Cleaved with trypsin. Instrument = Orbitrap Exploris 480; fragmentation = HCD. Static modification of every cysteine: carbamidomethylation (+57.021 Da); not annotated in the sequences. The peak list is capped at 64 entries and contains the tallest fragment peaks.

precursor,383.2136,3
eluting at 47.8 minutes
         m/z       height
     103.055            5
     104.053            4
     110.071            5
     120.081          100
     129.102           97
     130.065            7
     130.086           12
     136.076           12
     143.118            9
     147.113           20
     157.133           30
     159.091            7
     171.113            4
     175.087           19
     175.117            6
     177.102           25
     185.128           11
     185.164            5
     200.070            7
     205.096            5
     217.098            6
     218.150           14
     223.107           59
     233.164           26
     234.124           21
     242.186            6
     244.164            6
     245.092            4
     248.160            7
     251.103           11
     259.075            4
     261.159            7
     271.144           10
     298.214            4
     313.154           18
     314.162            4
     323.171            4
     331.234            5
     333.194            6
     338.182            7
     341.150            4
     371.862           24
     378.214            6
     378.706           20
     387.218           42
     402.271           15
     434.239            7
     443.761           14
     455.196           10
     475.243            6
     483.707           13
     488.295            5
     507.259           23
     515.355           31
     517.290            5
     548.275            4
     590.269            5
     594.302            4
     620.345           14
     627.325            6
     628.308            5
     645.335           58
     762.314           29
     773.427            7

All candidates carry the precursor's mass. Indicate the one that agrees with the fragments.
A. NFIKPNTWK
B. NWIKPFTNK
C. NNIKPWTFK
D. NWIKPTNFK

Option A. The b and y ion matches total 9 for A, 3 for B, 2 for C and 2 for D.

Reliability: confident
Peak identities: F immonium (120.081) | y1-H2O (129.102) | y1-NH3 (130.086) | y1 (147.113) | W immonium (159.091) | a2 (234.124) | b2-NH3 (245.092) | y5-H2O++ (314.162) | y5++ (323.171) | y2 (333.194) | y6-H2O++ (378.214) | y6-NH3++ (378.706) | y6++ (387.218) | y3 (434.239) | y7++ (443.761) | y8++ (517.290) | y5-H2O (627.325) | y5-NH3 (628.308) | y5 (645.335) | y6 (773.427)